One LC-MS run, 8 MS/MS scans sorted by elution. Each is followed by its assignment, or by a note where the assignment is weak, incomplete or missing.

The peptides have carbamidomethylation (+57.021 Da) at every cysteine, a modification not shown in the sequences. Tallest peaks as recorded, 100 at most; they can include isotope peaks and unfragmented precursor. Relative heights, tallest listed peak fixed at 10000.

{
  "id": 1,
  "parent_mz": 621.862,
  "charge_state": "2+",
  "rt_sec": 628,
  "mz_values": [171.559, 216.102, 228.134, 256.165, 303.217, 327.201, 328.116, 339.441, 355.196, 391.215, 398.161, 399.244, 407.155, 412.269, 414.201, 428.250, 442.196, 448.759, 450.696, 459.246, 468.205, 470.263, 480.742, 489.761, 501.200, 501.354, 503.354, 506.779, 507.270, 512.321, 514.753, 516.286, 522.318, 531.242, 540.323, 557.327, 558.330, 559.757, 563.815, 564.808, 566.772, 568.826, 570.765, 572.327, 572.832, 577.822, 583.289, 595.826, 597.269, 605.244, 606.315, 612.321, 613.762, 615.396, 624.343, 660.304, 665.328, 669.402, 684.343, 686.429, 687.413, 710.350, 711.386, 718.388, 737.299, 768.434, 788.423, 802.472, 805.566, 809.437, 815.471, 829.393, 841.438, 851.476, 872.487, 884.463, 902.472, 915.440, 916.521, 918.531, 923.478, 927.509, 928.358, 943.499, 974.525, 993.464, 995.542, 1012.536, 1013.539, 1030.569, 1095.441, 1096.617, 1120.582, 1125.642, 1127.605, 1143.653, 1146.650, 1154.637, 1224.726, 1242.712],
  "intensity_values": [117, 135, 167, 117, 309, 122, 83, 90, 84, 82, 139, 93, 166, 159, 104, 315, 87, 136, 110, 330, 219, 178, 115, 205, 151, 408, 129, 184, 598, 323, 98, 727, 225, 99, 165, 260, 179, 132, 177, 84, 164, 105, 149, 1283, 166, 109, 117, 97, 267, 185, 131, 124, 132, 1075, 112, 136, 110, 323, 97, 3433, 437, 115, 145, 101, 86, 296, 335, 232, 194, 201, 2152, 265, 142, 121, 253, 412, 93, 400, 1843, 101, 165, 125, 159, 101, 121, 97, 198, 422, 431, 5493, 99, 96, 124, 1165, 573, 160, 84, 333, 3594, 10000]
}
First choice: VLNTEANVVRK - 0.99
Modifications: none
Molecular formula: C53H95N17O17
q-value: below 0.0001
Protein match: Sulfhydryl oxidase 1 (QSOX1, O00391)
Taxon: Homo sapiens
Neutral mass: 1241.709 Da
Annotated peaks: 1242.712: parent | 1030.569: y9 | 686.429: y6 | 815.471: y7 | 916.521: y8 | 572.327: y10++ | 1125.642: y10-H2O | 615.396: y5 | 507.270: y9-NH3++ | 1013.539: y9-NH3 | 1012.536: y9-H2O | 501.354: y4 | 669.402: y6-NH3 | 428.250: b4 | 303.217: y2 | 506.779: y9-H2O++ | 563.815: y10-NH3++ | 228.134: LN internal | 572.832: y10++ M+1 | 923.478: b9-NH3 | 1143.653: y10 | 841.438: b8 | 327.201: b3 | 414.201: EANV internal | 1096.617: b10

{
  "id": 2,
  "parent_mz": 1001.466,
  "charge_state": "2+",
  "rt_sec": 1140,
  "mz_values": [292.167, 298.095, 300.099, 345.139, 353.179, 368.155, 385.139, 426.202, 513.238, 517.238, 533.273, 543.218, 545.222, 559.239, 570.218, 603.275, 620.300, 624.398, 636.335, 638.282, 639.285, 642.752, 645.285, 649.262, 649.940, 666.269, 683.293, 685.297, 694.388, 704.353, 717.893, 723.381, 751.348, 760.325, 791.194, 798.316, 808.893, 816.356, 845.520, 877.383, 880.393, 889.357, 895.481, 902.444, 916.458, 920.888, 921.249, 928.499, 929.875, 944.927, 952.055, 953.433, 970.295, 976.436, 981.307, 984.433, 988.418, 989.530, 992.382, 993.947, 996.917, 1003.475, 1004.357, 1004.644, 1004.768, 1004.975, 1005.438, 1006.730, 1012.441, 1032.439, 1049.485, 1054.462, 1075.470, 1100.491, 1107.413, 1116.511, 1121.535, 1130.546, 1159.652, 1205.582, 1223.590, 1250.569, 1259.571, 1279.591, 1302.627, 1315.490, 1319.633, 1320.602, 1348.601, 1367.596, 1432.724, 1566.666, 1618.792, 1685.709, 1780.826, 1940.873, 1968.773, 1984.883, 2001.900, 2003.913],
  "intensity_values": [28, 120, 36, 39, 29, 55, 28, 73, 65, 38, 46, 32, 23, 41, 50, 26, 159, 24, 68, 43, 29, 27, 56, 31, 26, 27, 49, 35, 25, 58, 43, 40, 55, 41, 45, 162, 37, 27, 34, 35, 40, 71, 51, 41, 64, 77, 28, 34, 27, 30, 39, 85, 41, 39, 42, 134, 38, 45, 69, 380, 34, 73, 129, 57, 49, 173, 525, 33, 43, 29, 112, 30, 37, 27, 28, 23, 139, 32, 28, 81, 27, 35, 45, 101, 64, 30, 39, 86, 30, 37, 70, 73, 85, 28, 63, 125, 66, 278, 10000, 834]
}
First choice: CHSANLNGVYYSGPYTAK - 0.60
Neutral mass: 2000.917 Da
Annotated peaks: 2001.900: parent | 298.095: b2 | 1049.485: y9 | 953.433: b9 | 1205.582: y11 | 1432.724: y13 | 636.335: y6 | 570.218: b5 | 683.293: b6 | 723.381: y7 | 1319.633: y12 | 1130.546: y10-H2O | 666.269: b6-NH3 | 1116.511: b10

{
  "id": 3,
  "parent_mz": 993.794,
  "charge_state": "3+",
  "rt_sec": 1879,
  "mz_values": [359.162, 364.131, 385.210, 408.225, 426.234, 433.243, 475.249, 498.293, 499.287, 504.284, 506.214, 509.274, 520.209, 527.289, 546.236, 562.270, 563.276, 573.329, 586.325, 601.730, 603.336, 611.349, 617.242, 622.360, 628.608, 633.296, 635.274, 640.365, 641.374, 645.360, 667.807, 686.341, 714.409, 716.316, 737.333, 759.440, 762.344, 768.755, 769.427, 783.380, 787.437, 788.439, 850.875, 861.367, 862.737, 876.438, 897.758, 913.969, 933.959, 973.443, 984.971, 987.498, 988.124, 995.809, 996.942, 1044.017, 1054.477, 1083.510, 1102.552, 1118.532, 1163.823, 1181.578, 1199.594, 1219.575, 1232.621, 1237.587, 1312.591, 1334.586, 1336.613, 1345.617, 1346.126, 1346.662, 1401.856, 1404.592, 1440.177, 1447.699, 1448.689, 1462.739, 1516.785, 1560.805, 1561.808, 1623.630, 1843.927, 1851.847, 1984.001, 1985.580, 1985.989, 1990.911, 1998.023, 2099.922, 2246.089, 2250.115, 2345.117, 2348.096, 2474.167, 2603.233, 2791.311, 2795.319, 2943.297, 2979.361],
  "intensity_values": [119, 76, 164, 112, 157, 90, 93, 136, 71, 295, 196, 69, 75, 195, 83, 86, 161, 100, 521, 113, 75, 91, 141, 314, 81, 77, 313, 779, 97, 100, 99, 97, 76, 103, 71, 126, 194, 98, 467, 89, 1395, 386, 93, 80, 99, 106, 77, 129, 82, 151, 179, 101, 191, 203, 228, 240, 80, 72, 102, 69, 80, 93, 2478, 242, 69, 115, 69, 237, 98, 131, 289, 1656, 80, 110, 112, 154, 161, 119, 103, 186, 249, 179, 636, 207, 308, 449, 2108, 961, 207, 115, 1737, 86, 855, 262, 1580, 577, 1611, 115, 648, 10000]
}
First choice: TSTSEEVCSFYLKIDTQDIEASHYR - 0.90
Modifications: only the fixed ones
Molecular formula: C128H195N33O47S
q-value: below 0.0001
Protein match: Complement C5 (C5, P01031)
Taxon: Homo sapiens
Neutral mass: 2978.360 Da
Annotated peaks: 2979.361: parent | 2246.089: y18 | 2791.311: y23 | 2474.167: y20 | 2345.117: y19 | 2603.233: y21 | 1346.126: y22++ M+1 | 1219.575: y10 | 1334.586: y11 | 506.214: b5 | 762.344: y6 | 988.124: parent-NH3+++ | 1447.699: y12 | 973.443: y8-NH3 | 617.242: b6-H2O | 1345.617: y22++ | 359.162: b4-H2O | 1237.587: y20++ | 1404.592: b12 | 716.316: b7-H2O | 667.807: y11++ | 1336.613: y22-H2O++ | 475.249: y3 | 562.270: y4 | 1312.591: b23-H2O++ | 1118.532: y9
Probably co-isolated: AAPSVTLFPPSSEELQANK (2+), giving 426.234: b5 | 640.365: b7 | 787.437: b8 | 1199.594: y11 | 1346.662: y12

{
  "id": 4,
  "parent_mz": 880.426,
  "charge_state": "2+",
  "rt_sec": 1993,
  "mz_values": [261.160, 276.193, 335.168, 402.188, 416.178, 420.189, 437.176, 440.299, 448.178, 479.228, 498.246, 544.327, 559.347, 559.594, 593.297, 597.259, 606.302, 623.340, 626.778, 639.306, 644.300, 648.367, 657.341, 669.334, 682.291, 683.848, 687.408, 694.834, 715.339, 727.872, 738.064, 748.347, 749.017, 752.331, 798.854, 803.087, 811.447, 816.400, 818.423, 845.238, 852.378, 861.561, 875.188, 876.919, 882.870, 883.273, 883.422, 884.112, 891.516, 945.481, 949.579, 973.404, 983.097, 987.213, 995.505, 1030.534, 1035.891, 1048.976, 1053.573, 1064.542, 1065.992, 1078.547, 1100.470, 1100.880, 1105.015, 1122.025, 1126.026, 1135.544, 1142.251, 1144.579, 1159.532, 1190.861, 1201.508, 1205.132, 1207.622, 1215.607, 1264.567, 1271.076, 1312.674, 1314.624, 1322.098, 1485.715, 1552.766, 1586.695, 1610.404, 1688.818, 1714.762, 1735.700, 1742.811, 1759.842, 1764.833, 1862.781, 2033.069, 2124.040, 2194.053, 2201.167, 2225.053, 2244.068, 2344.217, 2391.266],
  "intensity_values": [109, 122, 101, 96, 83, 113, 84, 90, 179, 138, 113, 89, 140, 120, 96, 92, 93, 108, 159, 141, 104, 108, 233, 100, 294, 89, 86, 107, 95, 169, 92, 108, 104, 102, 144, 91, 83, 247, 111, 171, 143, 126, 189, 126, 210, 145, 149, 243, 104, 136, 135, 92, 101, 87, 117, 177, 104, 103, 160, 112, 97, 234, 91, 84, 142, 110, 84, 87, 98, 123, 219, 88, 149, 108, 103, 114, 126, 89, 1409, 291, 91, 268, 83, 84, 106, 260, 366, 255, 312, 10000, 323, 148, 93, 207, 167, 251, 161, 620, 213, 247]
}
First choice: AGFGDPHGEFWLGLEK - 0.90
Modifications: none
Molecular formula: C83H114N20O23
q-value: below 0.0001
Protein match: Angiopoietin-related protein 4 (ANGPTL4, Q9BY76)
Taxon: Homo sapiens
Neutral mass: 1758.837 Da
Annotated peaks: 1759.842: parent | 1312.674: y11 | 682.291: b7 | 1688.818: y15 | 816.400: y14++ | 1078.547: y9 | 448.178: b5 | 1201.508: b11 | 559.347: y5 | 1215.607: y10 | 420.189: a5

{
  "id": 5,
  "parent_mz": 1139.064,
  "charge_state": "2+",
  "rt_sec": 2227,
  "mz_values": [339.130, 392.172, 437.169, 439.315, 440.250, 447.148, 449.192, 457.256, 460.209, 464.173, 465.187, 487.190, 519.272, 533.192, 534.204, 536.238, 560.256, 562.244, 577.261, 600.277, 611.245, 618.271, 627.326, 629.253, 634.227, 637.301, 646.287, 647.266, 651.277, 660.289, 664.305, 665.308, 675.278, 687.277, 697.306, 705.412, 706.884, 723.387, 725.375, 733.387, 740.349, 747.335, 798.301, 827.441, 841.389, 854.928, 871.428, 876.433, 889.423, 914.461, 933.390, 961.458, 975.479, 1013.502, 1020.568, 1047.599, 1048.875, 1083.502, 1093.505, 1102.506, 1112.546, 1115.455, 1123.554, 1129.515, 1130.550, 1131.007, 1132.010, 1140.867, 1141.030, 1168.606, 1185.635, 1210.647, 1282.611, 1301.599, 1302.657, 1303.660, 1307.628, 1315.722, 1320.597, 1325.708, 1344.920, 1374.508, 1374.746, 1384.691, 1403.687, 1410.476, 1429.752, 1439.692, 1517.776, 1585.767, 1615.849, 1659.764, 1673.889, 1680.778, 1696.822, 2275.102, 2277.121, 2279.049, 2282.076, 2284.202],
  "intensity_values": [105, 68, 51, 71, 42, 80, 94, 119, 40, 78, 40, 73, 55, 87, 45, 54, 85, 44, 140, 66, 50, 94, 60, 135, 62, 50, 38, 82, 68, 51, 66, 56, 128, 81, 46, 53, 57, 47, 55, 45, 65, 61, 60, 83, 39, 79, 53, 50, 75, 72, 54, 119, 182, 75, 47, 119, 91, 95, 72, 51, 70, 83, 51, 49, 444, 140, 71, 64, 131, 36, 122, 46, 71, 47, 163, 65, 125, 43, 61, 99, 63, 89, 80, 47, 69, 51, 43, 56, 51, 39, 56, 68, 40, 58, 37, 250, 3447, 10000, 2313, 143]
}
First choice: QGYDLSPLTPLSELSVQCNR - 0.60
Neutral mass: 2276.113 Da
Annotated peaks: 2277.121: parent | 1130.550: parent-NH3++ | 975.479: b9 | 1302.657: y11 | 577.261: b5 | 1185.635: b11 | 449.192: y3 | 647.266: b6-NH3 | 447.148: b4-NH3 | 464.173: b4 | 1403.687: y12 | 664.305: b6 | 1303.660: y11 M+1 | 665.308: b6 M+1 | 876.433: y7 | 646.287: b6-H2O | 1168.606: b11-NH3

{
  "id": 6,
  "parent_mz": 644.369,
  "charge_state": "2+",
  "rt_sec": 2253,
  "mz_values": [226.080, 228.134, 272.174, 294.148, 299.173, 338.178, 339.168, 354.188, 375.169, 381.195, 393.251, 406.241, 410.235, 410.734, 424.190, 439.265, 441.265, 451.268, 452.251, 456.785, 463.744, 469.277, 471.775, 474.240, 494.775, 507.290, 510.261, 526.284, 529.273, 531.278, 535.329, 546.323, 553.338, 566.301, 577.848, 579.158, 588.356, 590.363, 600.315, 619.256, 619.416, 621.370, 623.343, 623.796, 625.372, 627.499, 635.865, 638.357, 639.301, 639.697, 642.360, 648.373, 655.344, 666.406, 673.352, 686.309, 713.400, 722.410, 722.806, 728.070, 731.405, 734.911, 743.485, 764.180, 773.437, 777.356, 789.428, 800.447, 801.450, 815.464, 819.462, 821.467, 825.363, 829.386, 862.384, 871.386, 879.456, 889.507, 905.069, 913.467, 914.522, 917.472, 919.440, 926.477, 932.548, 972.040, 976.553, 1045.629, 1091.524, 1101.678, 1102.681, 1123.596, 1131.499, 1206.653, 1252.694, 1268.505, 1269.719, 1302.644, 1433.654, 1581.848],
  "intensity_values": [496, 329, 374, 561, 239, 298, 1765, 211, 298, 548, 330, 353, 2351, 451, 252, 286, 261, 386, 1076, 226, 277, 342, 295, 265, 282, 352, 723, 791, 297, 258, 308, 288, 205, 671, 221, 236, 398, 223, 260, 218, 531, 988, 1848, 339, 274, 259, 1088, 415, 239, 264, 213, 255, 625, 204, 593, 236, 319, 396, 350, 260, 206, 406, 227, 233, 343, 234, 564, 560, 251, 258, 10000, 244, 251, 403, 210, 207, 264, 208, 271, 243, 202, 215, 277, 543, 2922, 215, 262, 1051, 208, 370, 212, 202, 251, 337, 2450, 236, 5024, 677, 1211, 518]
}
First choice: NQLIISNAKMR - 0.65
Neutral mass: 1286.723 Da
Annotated peaks: 819.462: y7 | 932.548: y8 | 410.235: y7++ | 339.168: b3-NH3 | 635.865: parent-NH3++ | 1045.629: y9 | 410.734: y7++ M+1 | 451.268: b4-H2O

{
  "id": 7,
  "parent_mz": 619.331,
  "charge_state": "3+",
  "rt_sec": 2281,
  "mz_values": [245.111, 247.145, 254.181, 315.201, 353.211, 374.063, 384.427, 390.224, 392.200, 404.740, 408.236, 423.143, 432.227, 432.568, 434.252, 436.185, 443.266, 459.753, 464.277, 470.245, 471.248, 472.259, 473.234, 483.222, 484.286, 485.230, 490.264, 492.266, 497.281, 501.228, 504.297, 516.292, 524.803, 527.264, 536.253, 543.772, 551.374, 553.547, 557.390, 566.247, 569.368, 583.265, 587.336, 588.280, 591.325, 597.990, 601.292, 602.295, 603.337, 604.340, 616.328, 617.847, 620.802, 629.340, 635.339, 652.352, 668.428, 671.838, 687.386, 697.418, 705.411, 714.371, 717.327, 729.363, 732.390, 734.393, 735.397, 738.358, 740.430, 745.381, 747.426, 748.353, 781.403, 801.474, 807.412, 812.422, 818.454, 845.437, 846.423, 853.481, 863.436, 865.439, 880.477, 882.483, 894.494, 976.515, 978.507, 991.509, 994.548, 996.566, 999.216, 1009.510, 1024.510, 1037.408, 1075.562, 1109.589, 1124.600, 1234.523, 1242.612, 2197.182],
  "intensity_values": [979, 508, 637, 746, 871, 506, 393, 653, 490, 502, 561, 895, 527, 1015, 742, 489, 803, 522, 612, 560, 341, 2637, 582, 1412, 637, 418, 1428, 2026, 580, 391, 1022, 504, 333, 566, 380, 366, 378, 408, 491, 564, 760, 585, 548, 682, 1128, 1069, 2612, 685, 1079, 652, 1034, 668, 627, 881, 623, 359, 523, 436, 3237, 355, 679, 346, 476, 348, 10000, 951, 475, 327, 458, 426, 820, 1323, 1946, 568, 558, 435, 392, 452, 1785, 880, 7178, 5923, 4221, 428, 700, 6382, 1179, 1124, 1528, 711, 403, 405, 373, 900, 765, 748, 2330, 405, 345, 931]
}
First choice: FNKPFVFLMIEQNTK - 0.85; or FNKPFFVLMIEQNTK - 0.05
Modifications: none
Molecular formula: C88H134N20O22S
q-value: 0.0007
Protein match: Alpha-1-antitrypsin (SERPINA1, P01009)
Taxon: Homo sapiens
Neutral mass: 1854.971 Da
Annotated peaks for the first candidate: 732.390: y6 | 863.436: y7 | 976.515: y8 | 880.477: b7 | 601.292: y5-H2O | 1124.600: b9 | 490.264: y4 | 616.328: b5-H2O | 602.295: y5-H2O M+1 | 473.234: y4-NH3 | 497.281: b8++ | 470.245: b4-NH3 | 432.227: b7-NH3++ | 392.200: FLM internal | 735.397: PFVFLM internal | 471.248: b4-NH3 M+1

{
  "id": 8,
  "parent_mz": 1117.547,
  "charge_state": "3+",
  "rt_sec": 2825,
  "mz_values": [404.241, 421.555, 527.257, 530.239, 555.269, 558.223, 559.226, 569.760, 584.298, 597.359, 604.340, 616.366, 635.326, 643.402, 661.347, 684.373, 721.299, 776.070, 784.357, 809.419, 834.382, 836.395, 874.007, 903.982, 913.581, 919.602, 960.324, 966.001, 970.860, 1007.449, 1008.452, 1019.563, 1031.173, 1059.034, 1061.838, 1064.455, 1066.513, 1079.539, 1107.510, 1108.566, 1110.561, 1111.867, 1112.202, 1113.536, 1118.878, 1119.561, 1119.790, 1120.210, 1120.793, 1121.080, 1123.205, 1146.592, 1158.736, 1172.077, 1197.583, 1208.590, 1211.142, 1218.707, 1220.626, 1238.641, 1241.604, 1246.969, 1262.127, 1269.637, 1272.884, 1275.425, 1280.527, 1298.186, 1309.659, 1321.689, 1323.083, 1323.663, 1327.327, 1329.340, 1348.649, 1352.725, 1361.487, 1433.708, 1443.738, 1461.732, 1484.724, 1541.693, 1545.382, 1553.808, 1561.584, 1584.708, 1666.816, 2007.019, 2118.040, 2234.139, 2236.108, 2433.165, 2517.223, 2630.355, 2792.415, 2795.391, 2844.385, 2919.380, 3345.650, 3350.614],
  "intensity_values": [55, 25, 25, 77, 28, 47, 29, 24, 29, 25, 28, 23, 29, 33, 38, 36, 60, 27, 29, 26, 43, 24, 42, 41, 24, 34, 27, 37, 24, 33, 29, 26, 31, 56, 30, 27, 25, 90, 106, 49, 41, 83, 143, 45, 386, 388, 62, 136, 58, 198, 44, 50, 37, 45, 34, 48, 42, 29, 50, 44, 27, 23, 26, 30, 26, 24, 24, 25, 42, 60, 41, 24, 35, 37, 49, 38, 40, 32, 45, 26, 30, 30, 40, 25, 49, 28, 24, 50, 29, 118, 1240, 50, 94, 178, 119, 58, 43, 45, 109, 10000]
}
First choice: DFGTHYITEAVLGGIYEYTLVMNKEAMER - 0.60
Neutral mass: 3349.619 Da
Annotated peaks: 3350.614: parent | 2630.355: y23 | 1112.202: parent-NH3+++ M+1 | 1107.510: y9 | 2517.223: y22 | 1111.867: parent-NH3+++ | 530.239: a5 | 721.299: b6 | 1059.034: y18++ | 1220.626: y10 | 1108.566: y19++ | 1208.590: y21++ | 558.223: b5 | 1172.077: b21++ | 1113.536: b20-H2O++ | 834.382: b7 | 661.347: y11++ | 1484.724: y12 | 559.226: b5 M+1 | 1064.455: b9

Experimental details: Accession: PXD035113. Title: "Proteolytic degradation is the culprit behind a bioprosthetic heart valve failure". The sample derives from Homo sapiens. The enzyme used for digestion was trypsin. The measurements were made on maXis.